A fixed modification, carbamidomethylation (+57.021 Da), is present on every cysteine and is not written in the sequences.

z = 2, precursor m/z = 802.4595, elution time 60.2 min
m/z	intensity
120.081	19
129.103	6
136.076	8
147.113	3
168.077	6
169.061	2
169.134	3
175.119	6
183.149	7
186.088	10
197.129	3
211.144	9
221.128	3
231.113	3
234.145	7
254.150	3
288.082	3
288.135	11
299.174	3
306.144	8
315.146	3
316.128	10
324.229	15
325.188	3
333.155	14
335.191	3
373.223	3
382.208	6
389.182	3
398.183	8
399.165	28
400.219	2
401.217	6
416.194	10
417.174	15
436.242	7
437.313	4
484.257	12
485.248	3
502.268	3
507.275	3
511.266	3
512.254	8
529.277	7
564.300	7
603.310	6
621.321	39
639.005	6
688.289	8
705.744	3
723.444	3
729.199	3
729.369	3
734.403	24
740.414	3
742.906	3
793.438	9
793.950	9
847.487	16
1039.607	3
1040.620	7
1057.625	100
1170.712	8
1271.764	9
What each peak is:
mz,ion
120.08,Imm-F
129.10,y1-H2O
147.11,y1
168.08,b2-H2O
169.06,b2-NH3
183.15,internal LP-CO
186.09,b2
211.14,internal LP
234.15,y2
288.14,internal GFT-H2O
299.17,internal IGGA
306.14,internal GFT
315.15,b3-H2O
316.13,b3-NH3
324.23,internal LPL
333.16,b3
335.19,y3
416.19,b4-H2O
417.17,b4-NH3
436.24,y4
437.31,internal LPLL
507.28,y5
529.28,b5-H2O
564.30,y6
603.31,y7-H2O
621.32,y7
734.40,y8
793.95,precursor-NH3^2+
847.49,y9
1039.61,y11-H2O
1040.62,b10
1057.63,y11
1170.71,y12
1271.76,y13
Sequence: QGFTLPLLIGGATTSK, probability 0.99
PTMs: none
Formula: C73H122N18O22
Calculated mass: 1602.8981 Da
Backbone bonds with an ion: 13 of 15
Order not fixed by the main ion series: Q1-G2, P6-L7

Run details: The digestion used trypsin. Measured on Q Exactive HF (HCD).